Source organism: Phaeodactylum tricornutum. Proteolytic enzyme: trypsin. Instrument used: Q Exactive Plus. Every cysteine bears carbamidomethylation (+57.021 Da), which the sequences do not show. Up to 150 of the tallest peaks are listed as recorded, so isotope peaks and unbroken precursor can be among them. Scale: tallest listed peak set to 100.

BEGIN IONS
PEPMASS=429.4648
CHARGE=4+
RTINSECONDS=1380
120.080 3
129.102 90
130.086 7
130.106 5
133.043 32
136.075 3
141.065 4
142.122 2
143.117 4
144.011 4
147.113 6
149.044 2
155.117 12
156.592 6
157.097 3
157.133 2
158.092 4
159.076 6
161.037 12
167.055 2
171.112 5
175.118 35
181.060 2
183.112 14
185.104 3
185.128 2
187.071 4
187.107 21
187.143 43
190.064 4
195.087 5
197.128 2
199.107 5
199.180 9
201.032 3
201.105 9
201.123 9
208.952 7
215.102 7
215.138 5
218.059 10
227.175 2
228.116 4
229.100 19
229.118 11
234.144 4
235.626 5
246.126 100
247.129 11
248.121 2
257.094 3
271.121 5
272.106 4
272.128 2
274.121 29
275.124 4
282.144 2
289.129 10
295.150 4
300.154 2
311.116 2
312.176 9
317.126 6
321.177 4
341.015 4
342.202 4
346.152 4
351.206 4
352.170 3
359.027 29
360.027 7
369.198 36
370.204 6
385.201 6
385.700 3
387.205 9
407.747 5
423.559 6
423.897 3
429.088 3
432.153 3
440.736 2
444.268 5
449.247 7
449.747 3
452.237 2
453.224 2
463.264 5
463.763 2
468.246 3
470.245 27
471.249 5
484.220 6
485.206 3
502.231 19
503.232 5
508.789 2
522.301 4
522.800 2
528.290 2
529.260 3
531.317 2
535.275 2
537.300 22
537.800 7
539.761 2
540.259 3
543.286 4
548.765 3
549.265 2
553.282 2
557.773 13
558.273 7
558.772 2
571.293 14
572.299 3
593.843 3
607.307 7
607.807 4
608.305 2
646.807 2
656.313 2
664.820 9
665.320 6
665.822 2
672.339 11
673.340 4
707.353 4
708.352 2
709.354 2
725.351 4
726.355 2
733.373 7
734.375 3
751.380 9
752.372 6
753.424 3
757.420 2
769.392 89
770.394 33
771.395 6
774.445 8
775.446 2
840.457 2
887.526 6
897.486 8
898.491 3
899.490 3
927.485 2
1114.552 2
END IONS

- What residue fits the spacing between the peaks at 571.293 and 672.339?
  gap=101.046; residue=threonine (T); residue mass=101.048

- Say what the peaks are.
  175.118: y1 +R | 312.176: y2 +H | 156.592: y2^2 | 369.198: y3 +G | 185.104: y3^2 | 470.245: y4 +T | 235.626: y4^2 | 571.293: y5 +T | 672.339: y6 +T | 769.392: y7 +P | 385.201: y7^2 | 897.486: y8 +K | 449.247: y8^2 | 529.260: y9^2 +C | 557.773: y10^2 +G | 607.307: y11^2 +V | 664.820: y12^2 +D | 274.121: b2 +CL | 387.205: b3 +L | 502.231: b4 +D | 158.092: y1-17 | 295.150: y2-17 | 352.170: y3-17 | 452.237: y4-18 | 453.224: y4-17 | 553.282: y5-18 | 751.380: y7-18 | 752.372: y7-17 | 440.736: y8-17^2 | 548.765: y10-18^2 | 656.313: y12-17^2 | 484.220: b4-18 | 133.043: a1 | 246.126: a2 | 129.102: internal VG-28 | 141.065: internal TG-18 | 157.097: internal VG | 159.076: internal TG | 171.112: internal PT-28 | 187.107: internal DV-28 | 190.064: internal GC-28 | 195.087: internal GH | 199.107: internal PT | 199.180: internal LL-28 | 201.123: internal LD-28 | 215.102: internal DV | 218.059: internal GC | 227.175: internal LL | 229.118: internal LD | 282.144: internal PTT-18 | 300.154: internal PTT | 317.126: internal VGC | 342.202: internal LLD | 346.152: internal GCK | 432.153: internal DVGC | 130.106: internal VG-28 M+1 | 247.129: a2 M+1 | 275.124: b2 M+1 | 370.204: y3 M+1 | 385.700: y7^2 M+1 | 449.747: y8^2 M+1 | 471.249: y4 M+1 | 503.232: b4 M+1 | 549.265: y10-18^2 M+1 | 558.273: y10^2 M+1 | 558.772: y10^2 M+2 | 572.299: y5 M+1 | 607.807: y11^2 M+1 | 608.305: y11^2 M+2 | 665.320: y12^2 M+1 | 665.822: y12^2 M+2 | 673.340: y6 M+1 | 770.394: y7 M+1 | 771.395: y7 M+2 | 898.491: y8 M+1 | 899.490: y8 M+2

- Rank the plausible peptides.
  CLLDVGCKPTTTGHR (prob. 99%)
Likely interfering peptide: TLGEISRPISSK, charge 3, m/z 429.91; its peaks: 147.113: y1 | 215.138: b2 | 234.144: y2 | 321.177: y3 | 757.420: b7 | 774.445: y7 | 887.526: y8